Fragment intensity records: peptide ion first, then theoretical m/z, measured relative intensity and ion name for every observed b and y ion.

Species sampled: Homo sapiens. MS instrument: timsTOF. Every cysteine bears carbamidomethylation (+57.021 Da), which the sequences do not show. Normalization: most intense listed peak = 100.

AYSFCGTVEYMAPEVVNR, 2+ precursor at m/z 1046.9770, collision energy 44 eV
289.162;100 <y2>, 322.140;50 <b3>, 388.230;52 <y3>, 487.299;62 <y4>, 629.239;54 <b5>, 686.260;56 <b6>
713.394;38 <y6>, 784.431;58 <y7>, 886.376;46 <b8>, 915.472;35 <y8>, 1015.419;97 <b9>, 1078.535;47 <y9>
1178.482;25 <b10>, 1207.578;44 <y10>, 1309.523;40 <b11>, 1624.746;19 <y14>

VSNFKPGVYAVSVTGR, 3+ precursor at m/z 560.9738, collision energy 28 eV
232.140;57 <y2>, 301.151;27 <b3>, 333.188;40 <y3>, 415.232;16 <b8(2+)>, 426.732;20 <y8(2+)>, 432.257;30 <y4>
448.219;17 <b4>, 519.289;100 <y5>, 532.282;25 <b10(2+)>, 553.304;36 <y11(2+)>, 576.314;11 <b5>, 581.816;49 <b11(2+)>
617.351;52 <y12(2+)>, 618.357;69 <y6>, 625.332;28 <b12(2+)>, 689.394;16 <y7>, 690.885;41 <y13(2+)>, 730.388;23 <b7>
747.907;34 <y14(2+)>, 791.423;34 <y15(2+)>, 829.457;35 <b8>, 852.457;20 <y8>, 992.520;19 <b9>, 1008.547;27 <y10>
1063.557;18 <b10>, 1105.600;17 <y11>

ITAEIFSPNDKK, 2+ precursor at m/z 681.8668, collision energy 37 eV
275.208;19 <y2>, 286.176;20 <b3>, 390.235;22 <y3>, 415.219;63 <b4>, 504.278;25 <y4>, 528.303;33 <b5>
601.330;12 <y5>, 675.371;33 <b6>, 688.362;100 <y6>, 762.403;20 <b7>, 835.431;92 <y7>, 948.515;50 <y8>
1077.557;33 <y9>, 1088.526;11 <b10>, 1148.595;14 <y10>, 1249.642;17 <y11>

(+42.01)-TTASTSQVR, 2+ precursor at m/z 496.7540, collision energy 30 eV
245.113;14 <b2>, 274.187;19 <y2>, 316.150;14 <b3>, 402.246;9 <y3>, 489.278;25 <y4>, 590.326;29 <y5>
677.358;100 <y6>, 748.395;62 <y7>, 818.389;6 <b8>, 849.442;7 <y8>

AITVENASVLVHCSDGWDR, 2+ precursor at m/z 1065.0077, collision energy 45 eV
533.247;96 <y4>, 699.367;100 <b7>, 735.306;75 <y6>, 786.399;46 <b8>, 895.336;62 <y7>, 1032.395;59 <y8>

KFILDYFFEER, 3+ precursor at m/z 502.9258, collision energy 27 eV
290.640;100 <y4(2+)>, 304.162;29 <y2>, 389.255;17 <b3>, 433.204;34 <y3>, 502.339;37 <b4>, 580.273;47 <y4>
617.366;20 <b5>, 727.341;40 <y5>, 780.429;32 <b6>, 890.404;17 <y6>, 927.497;9 <b7>

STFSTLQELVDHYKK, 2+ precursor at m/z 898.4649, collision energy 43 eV
275.208;46 <y2>, 336.155;100 <b3>, 423.187;33 <b4>, 438.271;74 <y3>, 524.235;54 <b5>, 575.330;44 <y4>
637.319;35 <b6>, 690.357;78 <y5>, 765.378;63 <b7>, 789.425;62 <y6>, 894.420;46 <b8>, 902.509;75 <y7>
1007.504;87 <b9>, 1031.552;53 <y8>, 1106.573;49 <b10>, 1159.611;39 <y9>, 1221.600;74 <b11>, 1272.695;78 <y10>
1358.659;46 <b12>, 1373.742;99 <y11>